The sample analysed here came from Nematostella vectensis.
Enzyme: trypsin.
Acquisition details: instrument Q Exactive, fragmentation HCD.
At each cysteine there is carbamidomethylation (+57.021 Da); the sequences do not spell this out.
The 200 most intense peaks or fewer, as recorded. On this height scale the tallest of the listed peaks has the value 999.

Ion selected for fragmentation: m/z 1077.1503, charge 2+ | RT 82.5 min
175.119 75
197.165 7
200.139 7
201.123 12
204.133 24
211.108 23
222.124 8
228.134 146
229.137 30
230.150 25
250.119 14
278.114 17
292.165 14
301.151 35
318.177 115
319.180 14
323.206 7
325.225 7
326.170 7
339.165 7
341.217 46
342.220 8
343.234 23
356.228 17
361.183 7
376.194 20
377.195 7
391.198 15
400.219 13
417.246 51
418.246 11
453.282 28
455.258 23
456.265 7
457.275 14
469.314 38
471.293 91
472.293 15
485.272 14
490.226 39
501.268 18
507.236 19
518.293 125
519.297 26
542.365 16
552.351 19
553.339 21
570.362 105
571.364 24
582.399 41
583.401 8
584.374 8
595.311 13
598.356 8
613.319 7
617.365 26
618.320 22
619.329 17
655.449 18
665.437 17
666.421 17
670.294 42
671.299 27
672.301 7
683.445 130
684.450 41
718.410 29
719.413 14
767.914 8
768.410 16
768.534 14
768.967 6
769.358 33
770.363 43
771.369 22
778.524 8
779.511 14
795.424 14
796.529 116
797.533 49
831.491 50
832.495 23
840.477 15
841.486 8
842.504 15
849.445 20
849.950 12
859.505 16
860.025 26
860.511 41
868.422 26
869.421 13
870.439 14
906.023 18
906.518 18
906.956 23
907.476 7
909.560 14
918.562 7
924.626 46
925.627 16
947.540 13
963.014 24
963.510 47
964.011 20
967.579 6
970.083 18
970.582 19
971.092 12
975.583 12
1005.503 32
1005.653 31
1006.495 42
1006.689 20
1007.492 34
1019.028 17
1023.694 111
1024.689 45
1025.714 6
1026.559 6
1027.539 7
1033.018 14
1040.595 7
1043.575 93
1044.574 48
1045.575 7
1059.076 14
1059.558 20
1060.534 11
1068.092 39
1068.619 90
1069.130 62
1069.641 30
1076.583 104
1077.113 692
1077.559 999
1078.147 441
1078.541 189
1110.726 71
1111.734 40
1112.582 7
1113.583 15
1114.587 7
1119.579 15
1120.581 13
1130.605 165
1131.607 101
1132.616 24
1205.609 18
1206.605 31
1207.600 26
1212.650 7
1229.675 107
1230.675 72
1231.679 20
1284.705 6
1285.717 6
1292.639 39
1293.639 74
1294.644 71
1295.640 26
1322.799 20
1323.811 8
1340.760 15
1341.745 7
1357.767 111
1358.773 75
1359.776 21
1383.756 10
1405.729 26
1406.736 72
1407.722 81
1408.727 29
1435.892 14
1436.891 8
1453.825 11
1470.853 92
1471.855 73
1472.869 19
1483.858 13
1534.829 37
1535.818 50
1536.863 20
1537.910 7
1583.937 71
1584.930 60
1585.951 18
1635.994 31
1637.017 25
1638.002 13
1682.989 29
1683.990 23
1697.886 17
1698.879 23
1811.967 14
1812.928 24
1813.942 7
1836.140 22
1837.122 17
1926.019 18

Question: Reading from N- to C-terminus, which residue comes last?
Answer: K, lysine.

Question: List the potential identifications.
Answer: ITKQVIIKVSPDLTVTVNGK
Match probability: 0.99

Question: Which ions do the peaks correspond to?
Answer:
204.13 y2
318.18 y3
417.25 y4
518.29 y5
617.37 y6
718.41 y7
831.49 y8
1043.58 y10
1130.61 y11
1229.68 y12
1357.77 y13
1470.85 y14
1583.94 y15
970.08 y18 2+
343.23 b3
471.29 b4
570.36 b5
683.45 b6
796.53 b7
924.63 b8
1023.69 b9
1110.73 b10
1322.80 b12
1435.89 b13
768.97 b14 2+
1635.99 b15
918.56 b17 2+
975.58 b18 2+
301.15 y3-NH3
400.22 y4-NH3
501.27 y5-NH3
1113.58 y11-NH3
1212.65 y12-NH3
1453.83 y14-NH3
325.23 b3-H2O
453.28 b4-H2O
552.35 b5-H2O
553.34 b5-NH3
665.44 b6-H2O
666.42 b6-NH3
778.52 b7-H2O
860.03 b16-H2O 2+
860.51 b16-NH3 2+
909.56 b17-H2O 2+
542.37 a5
655.45 a6
768.53 a7
200.14 internal QV-CO
201.12 internal TV
228.13 internal QV
230.15 internal TK
326.17 internal PDL
341.22 internal QVI
356.23 internal KQV
457.28 internal TKQV
469.31 internal KQVI
229.14 internal QV isotope
319.18 y3 isotope
342.22 internal QVI isotope
418.25 y4 isotope
472.29 b4 isotope
519.30 y5 isotope
571.36 b5 isotope
684.45 b6 isotope
719.41 y7 isotope
797.53 b7 isotope
832.50 y8 isotope
925.63 b8 isotope
970.58 y18 2+ isotope
971.09 y18 2+ 2nd isotope
1024.69 b9 isotope
1044.57 y10 isotope
1045.58 y10 2nd isotope
1111.73 b10 isotope
1114.59 y11-NH3 isotope
1131.61 y11 isotope
1132.62 y11 2nd isotope
1230.68 y12 isotope
1231.68 y12 2nd isotope
1323.81 b12 isotope
1358.77 y13 isotope
1359.78 y13 2nd isotope
1436.89 b13 isotope
1471.86 y14 isotope
1472.87 y14 2nd isotope
1584.93 y15 isotope

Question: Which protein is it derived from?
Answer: Vitellogenin (NEMVEDRAFT_v1g205229, A7S177), residues 1378 to 1397.

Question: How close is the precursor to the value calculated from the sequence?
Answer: The mass error is +1.4 ppm, as the calculated m/z is 1077.1488.